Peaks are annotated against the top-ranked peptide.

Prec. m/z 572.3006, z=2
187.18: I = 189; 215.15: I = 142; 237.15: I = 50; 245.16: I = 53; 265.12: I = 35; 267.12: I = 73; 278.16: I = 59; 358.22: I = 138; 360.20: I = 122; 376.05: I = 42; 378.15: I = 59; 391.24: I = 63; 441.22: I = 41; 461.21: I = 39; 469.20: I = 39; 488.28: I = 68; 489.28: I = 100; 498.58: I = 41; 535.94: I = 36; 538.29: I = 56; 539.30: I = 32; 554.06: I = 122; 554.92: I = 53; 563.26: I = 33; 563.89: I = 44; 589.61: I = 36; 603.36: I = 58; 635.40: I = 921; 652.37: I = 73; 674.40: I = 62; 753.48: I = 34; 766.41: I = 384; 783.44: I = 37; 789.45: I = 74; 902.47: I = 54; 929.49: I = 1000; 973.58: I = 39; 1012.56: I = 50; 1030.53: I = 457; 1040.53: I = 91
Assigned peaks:
m/z 187.18: a2
m/z 215.15: b2
m/z 278.16: y2
m/z 360.20: b3-H2O
m/z 378.15: b3
m/z 391.24: y3
m/z 538.29: y4
m/z 563.26: prec-H2O++
m/z 635.40: y5
m/z 753.48: b6
m/z 766.41: y6
m/z 929.49: y7
m/z 1012.56: y8-H2O
m/z 1030.53: y8
Interpretation: LTYMPFIMK 99%
Modified residues: none
Elemental formula: C55H86N10O12S2
Theoretical neutral mass: 1142.5868 Da
Neutral mass: 1142.587 Da
Stretches of unproven order: M8-K9

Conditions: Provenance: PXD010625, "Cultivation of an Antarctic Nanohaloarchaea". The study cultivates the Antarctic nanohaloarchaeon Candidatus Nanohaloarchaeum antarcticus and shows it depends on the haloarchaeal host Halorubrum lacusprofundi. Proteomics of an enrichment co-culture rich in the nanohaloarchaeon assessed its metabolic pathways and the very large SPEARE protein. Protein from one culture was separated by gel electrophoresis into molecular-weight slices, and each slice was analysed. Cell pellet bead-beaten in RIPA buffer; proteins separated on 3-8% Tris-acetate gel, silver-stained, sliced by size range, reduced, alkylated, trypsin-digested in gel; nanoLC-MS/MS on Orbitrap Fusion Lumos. Conditions of this sample: run type: fraction series; organism: Candidatus Nanohaloarchaeum antarcticus with Halorubrum lacusprofundi (enrichment co-culture); material: cells (whole cell protein extract); extract: SDS-PAGE gel slice, in-gel trypsin digest; fraction: gel slice 95-175 kDa. Digestion was done with trypsin. Which instrument? Orbitrap Fusion Lumos. Fragment m/z values are accurate only to about 0.5.